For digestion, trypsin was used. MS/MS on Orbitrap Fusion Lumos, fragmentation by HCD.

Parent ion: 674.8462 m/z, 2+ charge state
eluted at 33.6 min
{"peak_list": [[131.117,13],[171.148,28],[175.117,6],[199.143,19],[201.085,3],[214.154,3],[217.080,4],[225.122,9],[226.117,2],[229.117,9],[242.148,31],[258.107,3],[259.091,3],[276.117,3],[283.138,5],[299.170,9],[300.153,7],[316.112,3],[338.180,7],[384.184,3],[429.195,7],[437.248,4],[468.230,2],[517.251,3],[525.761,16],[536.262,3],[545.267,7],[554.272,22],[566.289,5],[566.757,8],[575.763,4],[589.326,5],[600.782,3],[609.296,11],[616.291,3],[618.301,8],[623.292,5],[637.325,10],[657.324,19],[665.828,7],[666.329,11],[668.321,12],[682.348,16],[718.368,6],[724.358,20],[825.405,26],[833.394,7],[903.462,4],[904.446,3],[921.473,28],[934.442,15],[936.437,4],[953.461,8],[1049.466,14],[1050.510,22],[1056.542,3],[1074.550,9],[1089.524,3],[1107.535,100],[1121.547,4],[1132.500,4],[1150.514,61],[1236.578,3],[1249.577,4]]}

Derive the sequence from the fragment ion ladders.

Neutral precursor mass: 1347.678 Da, from m/z 674.8462 at charge 2+.

y ladder as read from the C-terminus, with water plus a proton (19.018) as the base:
y1 175.117: +156.099 = R
y2 338.180: +163.063 = Y
y3 437.248: +99.068 = V
y4 566.289: +129.041 = E
y5 637.325: +71.036 = A
y6 724.358: +87.033 = S
y7 825.405: +101.047 = T
y8 953.461: +128.056 = Q
y9 1050.510: +97.049 = P
y10 1107.535: +57.025 = G
Between the last y ion and the whole peptide (MH+): 241.15 = a gap that could be L/I + Q

From a start of one proton (1.007), the b ions read from the N-terminal end:
b2 242.148: +241.141 = a gap that could be L/I + Q
b3 299.170: +57.022 = G

What the steps support is <gap 241.141>GPQTSAEVYR; they leave the rest open.

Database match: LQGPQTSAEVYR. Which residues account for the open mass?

- LQ: calculated 241.143, observed 241.141
Total: 1347.678 Da calculated, 1347.678 Da from the precursor.

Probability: 0.99
Fragment matches: 175.117: y1 | 338.180: y2 | 437.248: y3 | 566.289: y4 | 637.325: y5 | 724.358: y6 | 825.405: y7 | 953.461: y8 | 1050.510: y9 | 525.761: y9^2 | 1107.535: y10 | 554.272: y10^2 | 618.301: y11^2 | 242.148: b2 | 299.170: b3 | 936.437: y8-NH3 | 468.230: y8-H2O^2 | 517.251: y9-NH3^2 | 1089.524: y10-H2O | 545.267: y10-H2O^2 | 609.296: y11-H2O^2 | 225.122: b2-NH3 | 214.154: a2 | 666.329: p-NH3^2 | 201.085: int. AE | 226.117: int. PQ | 229.117: int. EV | 283.138: int. QGP | 300.153: int. AEV | 384.184: int. GPQT
Probably co-isolated: VVTDTDETELAR, charge 2, m/z 674.83; its peaks: 199.143: b2 | 589.326: y5 | 718.368: y6 | 833.394: y7 | 934.442: y8 | 1049.466: y9 | 1150.514: y10 | 1249.577: y11